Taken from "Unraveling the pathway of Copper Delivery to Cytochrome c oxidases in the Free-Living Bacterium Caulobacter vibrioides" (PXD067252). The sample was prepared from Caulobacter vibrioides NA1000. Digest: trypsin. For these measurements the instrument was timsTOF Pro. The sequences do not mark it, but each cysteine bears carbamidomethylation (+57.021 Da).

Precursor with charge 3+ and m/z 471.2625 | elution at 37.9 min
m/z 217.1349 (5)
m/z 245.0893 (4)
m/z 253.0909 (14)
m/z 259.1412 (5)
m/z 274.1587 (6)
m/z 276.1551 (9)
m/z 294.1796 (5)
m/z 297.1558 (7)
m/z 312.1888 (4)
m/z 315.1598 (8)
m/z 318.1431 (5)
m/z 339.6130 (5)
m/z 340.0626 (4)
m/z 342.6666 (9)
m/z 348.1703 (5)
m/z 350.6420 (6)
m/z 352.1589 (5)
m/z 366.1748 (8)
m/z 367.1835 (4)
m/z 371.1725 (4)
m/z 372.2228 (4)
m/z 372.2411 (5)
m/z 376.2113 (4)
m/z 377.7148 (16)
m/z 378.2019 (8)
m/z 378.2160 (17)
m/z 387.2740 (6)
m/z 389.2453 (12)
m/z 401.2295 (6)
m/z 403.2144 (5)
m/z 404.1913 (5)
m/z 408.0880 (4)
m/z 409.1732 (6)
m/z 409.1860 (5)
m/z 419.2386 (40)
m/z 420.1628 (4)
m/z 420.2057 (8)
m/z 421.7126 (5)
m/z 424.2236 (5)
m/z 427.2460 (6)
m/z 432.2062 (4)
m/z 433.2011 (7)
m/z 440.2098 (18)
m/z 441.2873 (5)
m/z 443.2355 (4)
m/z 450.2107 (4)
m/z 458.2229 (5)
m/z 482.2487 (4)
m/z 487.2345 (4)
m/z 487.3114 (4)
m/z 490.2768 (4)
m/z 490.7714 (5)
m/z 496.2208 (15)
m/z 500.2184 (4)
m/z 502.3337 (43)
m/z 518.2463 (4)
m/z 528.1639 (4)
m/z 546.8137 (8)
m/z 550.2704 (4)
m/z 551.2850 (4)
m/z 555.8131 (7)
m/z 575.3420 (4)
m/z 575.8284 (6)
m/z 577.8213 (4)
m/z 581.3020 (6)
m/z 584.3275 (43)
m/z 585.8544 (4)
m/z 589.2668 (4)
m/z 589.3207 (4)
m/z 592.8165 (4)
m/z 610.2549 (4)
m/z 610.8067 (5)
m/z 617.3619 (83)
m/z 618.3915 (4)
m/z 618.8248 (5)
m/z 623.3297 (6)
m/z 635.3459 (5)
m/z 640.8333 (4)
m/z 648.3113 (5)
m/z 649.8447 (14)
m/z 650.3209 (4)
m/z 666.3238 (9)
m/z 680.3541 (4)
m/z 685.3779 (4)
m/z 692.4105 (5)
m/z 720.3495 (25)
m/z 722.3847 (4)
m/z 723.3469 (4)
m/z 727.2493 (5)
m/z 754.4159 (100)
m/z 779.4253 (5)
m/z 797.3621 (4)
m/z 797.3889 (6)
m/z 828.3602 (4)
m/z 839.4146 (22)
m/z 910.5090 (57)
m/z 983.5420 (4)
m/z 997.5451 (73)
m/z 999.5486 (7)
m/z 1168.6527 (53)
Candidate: LMGLSGVHDILTR
Match confidence: firm
Close rivals: none
Mass error: +0.2 ppm; Explained intensity: 48%; Bonds covered: 10 of 12; Source protein: histidine kinase (CCNA_03272, A0A0H3CB79); Protein's organism: Caulobacter vibrioides; Order taken from the database: L11-R13
Interpreted peaks:
389.2453	y3
502.3337	y4
617.3619	y5
754.4159	y6
377.7148	y6++
427.2460	y7++
910.5090	y8
997.5451	y9
555.8131	y10++
584.3275	y11++
649.8447	y12++
259.1412	y2-NH3
372.2228	y3-NH3
490.2768	y9-H2O++
546.8137	y10-H2O++
640.8333	y12-H2O++
217.1349	a2
274.1587	a3
253.0909	HD internal
352.1589	VHD internal
366.1748	HDI internal